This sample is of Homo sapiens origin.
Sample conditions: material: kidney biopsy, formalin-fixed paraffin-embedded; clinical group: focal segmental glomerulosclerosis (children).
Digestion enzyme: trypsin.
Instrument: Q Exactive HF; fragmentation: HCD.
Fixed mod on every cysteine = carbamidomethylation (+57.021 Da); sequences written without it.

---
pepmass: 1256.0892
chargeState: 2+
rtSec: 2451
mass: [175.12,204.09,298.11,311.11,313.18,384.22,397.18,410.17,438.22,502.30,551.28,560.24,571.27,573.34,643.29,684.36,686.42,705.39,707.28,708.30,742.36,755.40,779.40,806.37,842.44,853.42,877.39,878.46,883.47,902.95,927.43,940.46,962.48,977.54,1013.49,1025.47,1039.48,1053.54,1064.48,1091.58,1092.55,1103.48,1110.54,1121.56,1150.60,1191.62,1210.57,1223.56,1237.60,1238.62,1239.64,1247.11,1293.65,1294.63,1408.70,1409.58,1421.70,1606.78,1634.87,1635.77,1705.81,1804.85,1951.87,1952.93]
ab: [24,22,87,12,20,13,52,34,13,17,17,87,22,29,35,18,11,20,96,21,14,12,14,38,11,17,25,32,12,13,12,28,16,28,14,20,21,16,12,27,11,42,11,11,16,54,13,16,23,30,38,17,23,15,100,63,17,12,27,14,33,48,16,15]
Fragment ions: nothing assigned
Interpretation: no confident match
Precursor neutral mass: 2510.164 Da